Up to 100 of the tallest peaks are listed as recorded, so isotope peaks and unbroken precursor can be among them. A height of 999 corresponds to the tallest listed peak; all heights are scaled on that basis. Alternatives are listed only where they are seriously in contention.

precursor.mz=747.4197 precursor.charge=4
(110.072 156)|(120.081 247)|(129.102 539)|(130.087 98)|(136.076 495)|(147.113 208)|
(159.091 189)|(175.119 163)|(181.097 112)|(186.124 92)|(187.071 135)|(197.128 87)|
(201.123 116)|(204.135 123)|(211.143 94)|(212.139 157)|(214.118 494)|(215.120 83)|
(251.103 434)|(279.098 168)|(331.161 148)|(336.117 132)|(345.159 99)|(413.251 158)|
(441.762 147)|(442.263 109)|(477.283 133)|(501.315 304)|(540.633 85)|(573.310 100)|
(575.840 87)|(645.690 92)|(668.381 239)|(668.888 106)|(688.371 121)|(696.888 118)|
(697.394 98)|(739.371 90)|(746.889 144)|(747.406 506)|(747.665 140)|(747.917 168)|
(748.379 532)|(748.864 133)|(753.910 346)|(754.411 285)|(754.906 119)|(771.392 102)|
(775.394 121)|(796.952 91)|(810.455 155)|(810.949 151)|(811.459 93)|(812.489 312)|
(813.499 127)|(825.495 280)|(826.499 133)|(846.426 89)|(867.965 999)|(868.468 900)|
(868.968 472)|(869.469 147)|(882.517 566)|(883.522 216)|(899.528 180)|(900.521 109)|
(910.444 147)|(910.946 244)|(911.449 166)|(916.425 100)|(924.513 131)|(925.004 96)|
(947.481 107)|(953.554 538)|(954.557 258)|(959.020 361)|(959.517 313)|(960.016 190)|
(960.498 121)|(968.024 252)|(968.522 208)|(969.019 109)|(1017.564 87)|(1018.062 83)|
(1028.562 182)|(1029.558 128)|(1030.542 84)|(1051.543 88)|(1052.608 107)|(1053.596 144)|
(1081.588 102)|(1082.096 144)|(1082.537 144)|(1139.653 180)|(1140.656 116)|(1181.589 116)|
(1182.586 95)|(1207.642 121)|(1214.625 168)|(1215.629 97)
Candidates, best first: {"RVVISRPTGPSGQGNLDISVAGPNIPTKR": 0.90}
Modifications: none | Molecular formula: C128H220N42O40 | Monoisotopic mass: 2985.6472 Da | Explained intensity: 53% | Bond coverage: 13 of 28 | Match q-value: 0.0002
Ion assignments: b(2)-NH3^2 at 120.081; y(1) at 175.119; IS internal at 201.123; IP internal at 211.143; y(7)^2 at 413.251; y(8)^2 at 441.762; y(8)^2 13C at 442.263; y(9)^2 at 477.283; y(4) at 501.315; b(16)^3 at 540.633; b(11)^2 at 575.840; b(19)^3 at 645.690; b(13)^2 at 668.381; b(13)^2 13C at 668.888; b(14)-NH3^2 at 688.371; b(14)^2 at 696.888; b(14)^2 13C at 697.394; b(15)^2 at 753.910; b(15)^2 13C at 754.411; b(15)^2 13C2 at 754.906; b(16)^2 at 810.455; b(16)^2 13C at 810.949; y(7) at 825.495; y(7) 13C at 826.499; b(17)^2 at 867.965; b(17)^2 13C at 868.468; b(17)^2 13C2 at 868.968; b(17)^2 13C3 at 869.469; y(8) at 882.517; y(8) 13C at 883.522; b(18)^2 at 924.513; y(9) at 953.554; y(9) 13C at 954.557; b(19)-H2O^2 at 959.020; b(19)-H2O^2 13C at 959.517; b(19)-H2O^2 13C2 at 960.016; b(19)^2 at 968.024; b(19)^2 13C at 968.522; b(19)^2 13C2 at 969.019; b(20)^2 at 1017.564; b(20)^2 13C at 1018.062; y(21)-H2O^2 at 1030.542; b(22)^2 at 1081.588; b(22)^2 13C at 1082.096; y(11) at 1139.653; y(11) 13C at 1140.656; y(24)-H2O^2 at 1207.642

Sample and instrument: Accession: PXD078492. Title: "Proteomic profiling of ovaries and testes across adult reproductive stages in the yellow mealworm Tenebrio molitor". The sample originates from Tenebrio molitor. Sample conditions: material: ovary; time: 1 days post-eclosion. Digestion enzyme: trypsin. MS/MS on Q Exactive HF, fragmentation by HCD.